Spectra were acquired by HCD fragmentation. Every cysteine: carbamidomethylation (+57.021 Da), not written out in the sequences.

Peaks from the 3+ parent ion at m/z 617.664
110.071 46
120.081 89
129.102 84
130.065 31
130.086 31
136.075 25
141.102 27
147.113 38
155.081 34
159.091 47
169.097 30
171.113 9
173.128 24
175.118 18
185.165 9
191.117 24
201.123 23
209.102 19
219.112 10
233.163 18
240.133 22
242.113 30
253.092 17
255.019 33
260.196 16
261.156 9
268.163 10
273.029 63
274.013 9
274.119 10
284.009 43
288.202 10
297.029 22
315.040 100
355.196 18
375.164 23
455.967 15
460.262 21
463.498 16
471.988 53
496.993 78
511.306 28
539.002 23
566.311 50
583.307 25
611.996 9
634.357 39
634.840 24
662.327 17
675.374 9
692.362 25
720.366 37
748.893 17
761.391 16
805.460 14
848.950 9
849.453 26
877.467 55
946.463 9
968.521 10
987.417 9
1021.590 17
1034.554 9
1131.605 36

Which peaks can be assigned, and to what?
  110.071 immonium H
  129.102 y1-H2O
  130.086 y1-NH3
  136.075 immonium Y
  147.113 y1
  155.081 b2
  242.113 b3
  260.196 y2
  355.196 b4
  375.164 internal PNY
  566.311 y10²⁺
  583.307 b6
  611.996 precursor-NH3³⁺
  634.357 y5
  634.840 y11²⁺
  692.362 y12²⁺
  720.366 b7
  748.893 y13²⁺
  848.950 y15²⁺
  877.467 y16²⁺
  1034.554 y9
  1131.605 y10

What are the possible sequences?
{"PGSLIDHPSGQKPNYIK": "99%"}

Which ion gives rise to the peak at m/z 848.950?
The ion y15²⁺ gives the peak at m/z 848.950; it corresponds to the last 15 residues (SLIDHPSGQKPNYIK), charge 2+.

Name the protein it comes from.
Protein SEC13 homolog (SEC13, P55735), residues 164 to 180.

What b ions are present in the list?
b2, b3, b4, b6 and b7.

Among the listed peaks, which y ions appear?
y1, y2, y5, y9, y10, y11, y12, y13, y15 and y16.